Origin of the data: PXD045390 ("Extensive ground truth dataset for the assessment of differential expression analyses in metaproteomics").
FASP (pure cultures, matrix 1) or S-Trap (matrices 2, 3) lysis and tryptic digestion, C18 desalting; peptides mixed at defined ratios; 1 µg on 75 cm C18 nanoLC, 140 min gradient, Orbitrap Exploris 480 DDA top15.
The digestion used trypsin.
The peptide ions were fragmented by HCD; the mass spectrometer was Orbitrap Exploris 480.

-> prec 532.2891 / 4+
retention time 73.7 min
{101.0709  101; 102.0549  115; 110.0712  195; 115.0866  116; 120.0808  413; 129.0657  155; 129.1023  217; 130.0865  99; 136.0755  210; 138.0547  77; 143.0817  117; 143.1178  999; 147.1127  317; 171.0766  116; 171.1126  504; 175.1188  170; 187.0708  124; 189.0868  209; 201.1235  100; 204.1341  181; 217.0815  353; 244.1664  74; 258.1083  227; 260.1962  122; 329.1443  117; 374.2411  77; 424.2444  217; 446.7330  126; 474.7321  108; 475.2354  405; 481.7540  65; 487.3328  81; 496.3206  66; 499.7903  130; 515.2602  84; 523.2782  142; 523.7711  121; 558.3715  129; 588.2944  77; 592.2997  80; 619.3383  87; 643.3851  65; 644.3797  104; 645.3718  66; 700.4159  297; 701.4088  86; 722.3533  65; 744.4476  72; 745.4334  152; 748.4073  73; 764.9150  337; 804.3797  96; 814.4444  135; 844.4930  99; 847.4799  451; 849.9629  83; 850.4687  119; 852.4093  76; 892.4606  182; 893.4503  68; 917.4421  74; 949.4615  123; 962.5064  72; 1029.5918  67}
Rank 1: AVAGEAVGYAHAGDLSVAALKR - 90%
Formula: C93H152N28O29
Precursor mass error: -0.3 ppm
Bond coverage: 8 of 21
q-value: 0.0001
Observed mass: 2125.127 Da
Order not shown by the fragments: A1-V2, A3-E5, G8-A12, G13-V17, A19-K21
Assignments:
{101.0709  101 (n/a); 102.0549  115 (imm E); 110.0712  195 (imm H); 115.0866  116 (n/a); 120.0808  413 (n/a); 129.0657  155 (n/a); 129.1023  217 (n/a); 130.0865  99 (n/a); 136.0755  210 (imm Y); 138.0547  77 (n/a); 143.0817  117 (n/a); 143.1178  999 (a2); 147.1127  317 (n/a); 171.0766  116 (n/a); 171.1126  504 (b2); 175.1188  170 (y1); 187.0708  124 (n/a); 189.0868  209 (n/a); 201.1235  100 (n/a); 204.1341  181 (n/a); 217.0815  353 (n/a); 244.1664  74 (y4++); 258.1083  227 (internal-AGE); 260.1962  122 (n/a); 329.1443  117 (internal-AGEA); 374.2411  77 (n/a); 424.2444  217 (n/a); 446.7330  126 (n/a); 474.7321  108 (n/a); 475.2354  405 (n/a); 481.7540  65 (n/a); 487.3328  81 (y4); 496.3206  66 (n/a); 499.7903  130 (n/a); 515.2602  84 (n/a); 523.2782  142 (n/a); 523.7711  121 (n/a); 558.3715  129 (y5); 588.2944  77 (n/a); 592.2997  80 (n/a); 619.3383  87 (n/a); 643.3851  65 (n/a); 644.3797  104 (n/a); 645.3718  66 (n/a); 700.4159  297 (n/a); 701.4088  86 (n/a); 722.3533  65 (n/a); 744.4476  72 (n/a); 745.4334  152 (n/a); 748.4073  73 (n/a); 764.9150  337 (y15++); 804.3797  96 (n/a); 814.4444  135 (y16++); 844.4930  99 (n/a); 847.4799  451 (n/a); 849.9629  83 (y17++); 850.4687  119 (y17++ isotope); 852.4093  76 (n/a); 892.4606  182 (n/a); 893.4503  68 (n/a); 917.4421  74 (n/a); 949.4615  123 (n/a); 962.5064  72 (n/a); 1029.5918  67 (y10)}